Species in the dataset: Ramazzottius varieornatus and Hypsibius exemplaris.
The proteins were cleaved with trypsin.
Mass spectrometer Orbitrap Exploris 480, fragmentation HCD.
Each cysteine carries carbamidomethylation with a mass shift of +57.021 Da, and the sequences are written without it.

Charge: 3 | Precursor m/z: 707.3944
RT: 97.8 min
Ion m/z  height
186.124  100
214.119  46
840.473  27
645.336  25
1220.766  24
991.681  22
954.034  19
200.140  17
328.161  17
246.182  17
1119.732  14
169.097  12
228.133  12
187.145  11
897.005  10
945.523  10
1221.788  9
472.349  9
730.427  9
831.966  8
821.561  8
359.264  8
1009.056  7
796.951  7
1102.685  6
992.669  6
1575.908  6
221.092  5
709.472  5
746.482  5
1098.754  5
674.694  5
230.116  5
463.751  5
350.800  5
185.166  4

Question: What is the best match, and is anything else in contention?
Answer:
* NVNLSDEQTQGLLHVLIVK, 0.99

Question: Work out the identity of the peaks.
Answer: 186.124: a2 | 200.140: int NL-CO | 214.119: b2 | 228.133: int NL | 246.182: y2 | 328.161: b3 | 359.264: y3 | 472.349: y4 | 730.427: y13-H2O(2+) | 796.951: y14(2+) | 821.561: y7 | 831.966: y15-NH3(2+) | 840.473: y15(2+) | 897.005: y16(2+) | 945.523: y17-NH3(2+) | 954.034: y17(2+) | 991.681: y9 | 1102.685: y10-NH3 | 1119.732: y10 | 1220.766: y11

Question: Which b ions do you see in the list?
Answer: b2 and b3.

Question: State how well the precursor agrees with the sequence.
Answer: The theoretical m/z is 707.3952, which gives an error of -1.1 ppm.